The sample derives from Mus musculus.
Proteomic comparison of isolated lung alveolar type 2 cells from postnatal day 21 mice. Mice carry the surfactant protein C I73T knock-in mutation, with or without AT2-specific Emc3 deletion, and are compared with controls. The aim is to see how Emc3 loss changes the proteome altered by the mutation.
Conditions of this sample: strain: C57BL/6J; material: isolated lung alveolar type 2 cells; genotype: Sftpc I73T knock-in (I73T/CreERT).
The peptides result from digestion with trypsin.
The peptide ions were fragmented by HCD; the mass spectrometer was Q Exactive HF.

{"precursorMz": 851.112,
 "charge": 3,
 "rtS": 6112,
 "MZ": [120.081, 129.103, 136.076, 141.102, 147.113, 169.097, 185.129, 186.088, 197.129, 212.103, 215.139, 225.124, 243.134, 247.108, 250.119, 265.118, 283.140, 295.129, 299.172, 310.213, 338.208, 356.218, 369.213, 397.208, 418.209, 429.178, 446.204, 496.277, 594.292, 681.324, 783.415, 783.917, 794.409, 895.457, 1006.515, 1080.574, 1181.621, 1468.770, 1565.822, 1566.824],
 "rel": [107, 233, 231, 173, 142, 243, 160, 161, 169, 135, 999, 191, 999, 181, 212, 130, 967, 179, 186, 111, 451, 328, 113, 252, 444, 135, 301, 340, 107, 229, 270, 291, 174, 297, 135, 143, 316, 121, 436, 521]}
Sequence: ELLANPANYPSTVTK(cam)TLSC(cam)TSVK 90%
Formula: C110H183N29O38S; Calculated mass: 2550.3000 Da; Matched intensity: 78%; Backbone bonds with an ion: 11 of 22; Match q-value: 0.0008; Observed mass: 2550.314 Da; Stretches of unproven order: E1-L2, A4-Y9, S11-V13, C19-V22
Peak identities: 129.103 y1-H2O | 136.076 imm. Y | 141.102 int. PA-CO | 147.113 y1 | 169.097 int. PA | 185.129 int. LA | 186.088 int. AN | 212.103 int. NP | 215.139 a2 | 225.124 b2-H2O | 243.134 b2 | 283.140 int. ANP | 299.172 int. LAN | 338.208 b3-H2O | 356.218 b3 | 446.204 int. PANY | 594.292 y5 | 681.324 y6 | 783.415 y14^2+ | 783.917 y14^2+ M+1 | 794.409 y7 | 895.457 y8 | 1080.574 y9 | 1181.621 y10 | 1468.770 y13 | 1565.822 y14 | 1566.824 y14 M+1